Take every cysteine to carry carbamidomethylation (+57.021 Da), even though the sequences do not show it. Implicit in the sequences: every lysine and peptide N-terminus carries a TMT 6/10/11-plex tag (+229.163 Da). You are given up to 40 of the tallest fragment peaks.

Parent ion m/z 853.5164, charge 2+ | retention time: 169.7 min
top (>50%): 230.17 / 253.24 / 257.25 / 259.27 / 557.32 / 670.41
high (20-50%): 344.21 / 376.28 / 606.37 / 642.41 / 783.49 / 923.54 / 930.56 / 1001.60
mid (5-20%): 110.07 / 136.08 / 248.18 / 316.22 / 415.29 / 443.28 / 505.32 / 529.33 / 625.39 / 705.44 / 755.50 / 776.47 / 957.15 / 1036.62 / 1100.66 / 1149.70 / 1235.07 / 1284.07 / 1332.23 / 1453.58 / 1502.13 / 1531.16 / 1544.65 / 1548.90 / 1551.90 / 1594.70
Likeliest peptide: NVNLIFAVTEK
P(correct): 99%
Modifications: only the fixed ones
Explained intensity: 61%
Cleavages seen: 10 of 10
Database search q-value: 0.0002
Explained peaks:
* 376.28 = y1
* 505.32 = y2
* 606.37 = y3
* 705.44 = y4
* 776.47 = y5
* 923.54 = y6
* 1036.62 = y7
* 1149.70 = y8
* 344.21 = b1
* 443.28 = b2
* 557.32 = b3
* 670.41 = b4
* 783.49 = b5
* 930.56 = b6
* 1001.60 = b7
* 1100.66 = b8
* 316.22 = a1
* 415.29 = a2
* 529.33 = a3
* 642.41 = a4
* 755.50 = a5
* 230.17 = cleaved tag

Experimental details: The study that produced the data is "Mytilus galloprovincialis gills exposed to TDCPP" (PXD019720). In terms of species, the sample is from Mytilus galloprovincialis. Recorded for this sample: run type: fraction series; material: gills; mixed conditions: control, solvent control (acetone) and TDCPP 10 µg/L at 7 and 28 days; extract: high pH reversed-phase peptide fraction; fraction: fraction 7. Protease: trypsin. These spectra were measured on LTQ Orbitrap Elite.